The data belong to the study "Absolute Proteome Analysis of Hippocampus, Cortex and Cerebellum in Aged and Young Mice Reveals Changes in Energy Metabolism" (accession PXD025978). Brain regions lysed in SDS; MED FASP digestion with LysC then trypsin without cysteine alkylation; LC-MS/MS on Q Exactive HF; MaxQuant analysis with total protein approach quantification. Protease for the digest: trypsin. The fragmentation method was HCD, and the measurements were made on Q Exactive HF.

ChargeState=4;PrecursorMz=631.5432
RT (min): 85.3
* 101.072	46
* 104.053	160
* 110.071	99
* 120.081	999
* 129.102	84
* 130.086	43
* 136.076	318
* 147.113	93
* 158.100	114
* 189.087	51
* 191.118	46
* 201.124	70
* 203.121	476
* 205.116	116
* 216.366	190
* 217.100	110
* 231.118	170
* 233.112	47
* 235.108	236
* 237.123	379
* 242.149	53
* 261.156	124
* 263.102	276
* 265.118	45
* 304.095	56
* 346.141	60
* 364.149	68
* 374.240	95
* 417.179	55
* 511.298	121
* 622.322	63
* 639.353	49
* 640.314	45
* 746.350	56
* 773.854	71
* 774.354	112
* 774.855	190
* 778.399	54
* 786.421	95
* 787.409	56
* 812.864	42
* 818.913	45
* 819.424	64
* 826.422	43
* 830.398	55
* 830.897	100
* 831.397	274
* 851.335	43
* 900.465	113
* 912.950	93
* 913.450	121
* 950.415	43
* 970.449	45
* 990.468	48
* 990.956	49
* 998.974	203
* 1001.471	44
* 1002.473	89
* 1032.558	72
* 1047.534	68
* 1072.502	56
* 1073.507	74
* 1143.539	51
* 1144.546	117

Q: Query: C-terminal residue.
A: K, lysine.

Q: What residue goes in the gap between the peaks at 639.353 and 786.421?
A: Gap of 147.068 observed, consistent with residue mass 147.068 for phenylalanine (F).

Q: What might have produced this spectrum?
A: FDTYGDGMGRYNVFNFQHIGGK - confident

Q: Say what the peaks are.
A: 101.072 immonium Q, 104.053 immonium M, 110.071 immonium H, 120.081 immonium F, 129.102 y_1-18, 130.086 y_1-17, 136.076 immonium Y, 147.113 y_1, 235.108 a_2, 237.123 int. TY-28, 261.156 y_3, 263.102 b_2, 265.118 int. TY, 304.095 int. DGM, 346.141 b_3-18, 364.149 b_3, 374.240 y_4, 511.298 y_5, 639.353 y_6, 786.421 y_7, 818.913 y_14^2, 900.465 y_8, 912.950 y_16^2, 913.450 y_16^2 iso1, 990.468 y_18-17^2, 998.974 y_18^2, 1047.534 y_9
Looks chimeric with: MVIGMDVAASEFYRDGK, charge 3, m/z 630.30; its peaks: 231.118 b_2, 746.350 b_7, 1001.471 y_8, 1072.502 y_9, 1143.539 y_10